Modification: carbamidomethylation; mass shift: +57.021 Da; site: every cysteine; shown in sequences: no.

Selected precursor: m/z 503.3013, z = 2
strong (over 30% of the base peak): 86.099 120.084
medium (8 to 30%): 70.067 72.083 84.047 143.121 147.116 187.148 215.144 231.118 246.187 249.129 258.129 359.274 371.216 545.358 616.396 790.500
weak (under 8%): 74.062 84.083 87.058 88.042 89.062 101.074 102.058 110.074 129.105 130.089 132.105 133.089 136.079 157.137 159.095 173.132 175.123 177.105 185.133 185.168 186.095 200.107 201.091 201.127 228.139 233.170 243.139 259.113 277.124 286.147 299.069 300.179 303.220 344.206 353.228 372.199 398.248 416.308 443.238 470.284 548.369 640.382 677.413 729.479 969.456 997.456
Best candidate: EFIDLLKK (40%); or EFIDILKK (40%)
Assigned peaks under the best match: y5 at 616.396 | y6 at 729.479 | b3-H2O at 372.199 | immonium L/I at 86.099 | immonium F at 120.084

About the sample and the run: Sampled organism(s): Mus musculus. Conditions of this sample: strain: NOD; material: pancreatic islets. Digest: trypsin. Instrument for these spectra: timsTOF. The software merged each recognised isotope cluster into one peak at charge 1.